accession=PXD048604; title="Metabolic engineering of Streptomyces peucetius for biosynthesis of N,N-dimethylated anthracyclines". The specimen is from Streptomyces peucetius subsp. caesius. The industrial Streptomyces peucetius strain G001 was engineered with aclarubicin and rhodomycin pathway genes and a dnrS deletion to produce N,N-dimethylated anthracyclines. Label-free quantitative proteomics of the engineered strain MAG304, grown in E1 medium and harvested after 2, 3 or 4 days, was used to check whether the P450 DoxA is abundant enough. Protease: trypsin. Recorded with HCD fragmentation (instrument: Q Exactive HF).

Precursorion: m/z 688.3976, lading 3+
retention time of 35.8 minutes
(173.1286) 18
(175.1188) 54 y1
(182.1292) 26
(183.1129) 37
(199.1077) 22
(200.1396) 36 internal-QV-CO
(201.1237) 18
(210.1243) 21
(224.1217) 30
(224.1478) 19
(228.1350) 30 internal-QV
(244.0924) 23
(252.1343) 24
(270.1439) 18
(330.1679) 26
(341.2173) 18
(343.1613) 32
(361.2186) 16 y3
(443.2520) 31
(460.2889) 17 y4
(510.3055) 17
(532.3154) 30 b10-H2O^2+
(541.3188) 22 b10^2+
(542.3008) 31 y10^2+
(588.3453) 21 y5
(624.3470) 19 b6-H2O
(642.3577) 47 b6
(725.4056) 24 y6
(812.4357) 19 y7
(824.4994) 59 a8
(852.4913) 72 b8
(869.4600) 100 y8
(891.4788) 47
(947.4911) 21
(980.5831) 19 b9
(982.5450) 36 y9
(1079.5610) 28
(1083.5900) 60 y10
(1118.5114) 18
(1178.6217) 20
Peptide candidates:
  RVELGSPIKTLGSHQVSVR	firm
Mods: none
Monoisotopic mass: 2062.1647 Da
Matched intensity: 58%
Backbone bonds with an ion: 11 of 18
Protein: Large ribosomal subunit protein bL9 (rplI, A0ABY6IBA9)
Position in protein: 114-132
Taxon: Streptomyces peucetius